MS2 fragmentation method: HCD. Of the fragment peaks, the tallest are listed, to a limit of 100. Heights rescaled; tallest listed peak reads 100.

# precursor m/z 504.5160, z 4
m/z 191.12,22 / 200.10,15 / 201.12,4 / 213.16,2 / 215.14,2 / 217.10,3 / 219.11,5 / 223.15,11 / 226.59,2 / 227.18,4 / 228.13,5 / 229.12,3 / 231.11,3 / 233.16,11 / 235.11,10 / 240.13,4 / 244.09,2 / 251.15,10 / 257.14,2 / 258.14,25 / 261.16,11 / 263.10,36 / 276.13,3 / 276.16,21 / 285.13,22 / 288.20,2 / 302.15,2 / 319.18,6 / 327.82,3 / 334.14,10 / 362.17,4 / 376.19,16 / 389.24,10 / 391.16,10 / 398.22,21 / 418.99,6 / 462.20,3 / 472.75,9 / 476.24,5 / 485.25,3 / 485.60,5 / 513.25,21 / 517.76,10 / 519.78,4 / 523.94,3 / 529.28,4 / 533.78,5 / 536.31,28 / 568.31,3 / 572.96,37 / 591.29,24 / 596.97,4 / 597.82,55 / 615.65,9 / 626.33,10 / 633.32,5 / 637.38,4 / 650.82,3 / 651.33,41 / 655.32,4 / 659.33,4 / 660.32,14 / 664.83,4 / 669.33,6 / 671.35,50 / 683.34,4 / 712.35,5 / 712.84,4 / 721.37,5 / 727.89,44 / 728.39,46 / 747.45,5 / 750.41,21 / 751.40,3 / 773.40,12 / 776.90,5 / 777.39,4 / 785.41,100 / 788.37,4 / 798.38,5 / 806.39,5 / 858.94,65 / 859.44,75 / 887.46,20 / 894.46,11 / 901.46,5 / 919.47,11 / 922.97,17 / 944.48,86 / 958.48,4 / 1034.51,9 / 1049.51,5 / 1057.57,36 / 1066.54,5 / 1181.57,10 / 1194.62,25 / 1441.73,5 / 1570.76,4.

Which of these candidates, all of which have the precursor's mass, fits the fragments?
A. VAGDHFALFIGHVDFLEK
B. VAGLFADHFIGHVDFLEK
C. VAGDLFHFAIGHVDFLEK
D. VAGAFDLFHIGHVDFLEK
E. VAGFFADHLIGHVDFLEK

Answer: D (VAGAFDLFHIGHVDFLEK). b and y ions that find a matching peak: 16 for A, 17 for B, 16 for C, 25 for D and 16 for E.

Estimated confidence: 99%
Annotation:
mz,ion
785.41,y13++
944.48,y8+
859.44,y14++ isotope
858.94,y14++
597.82,y10++
671.35,y11++
728.39,y12++ isotope
727.89,y12++
651.33,y5+
572.96,y14+++
1057.57,y9+
263.10,FD internal
536.31,y4+
258.14,y2-H2O+
1194.62,y10+
285.13,FH internal
191.12,AF-CO internal
276.16,y2+
750.41,y6+
513.25,DLFH internal
398.22,LFH internal
887.46,y7+
922.97,y16++
376.19,FDL internal
200.10,AGA internal
223.15,HI-CO internal
894.46,y15++
261.16,LF internal
233.16,LF-CO internal
235.11,FD-CO internal
391.16,GAFD internal
251.15,HI internal
334.14,AFD internal
389.24,y3+
615.65,y16+++
472.75,y8++
776.90,y13-NH3++
485.60,y12+++
219.11,AF internal
633.32,b12++
228.13,b3+
362.17,VDF internal
201.12,DL-CO internal
529.28,y9++
958.48,b9+
523.94,y13+++
229.12,DL internal
257.14,FH-CO internal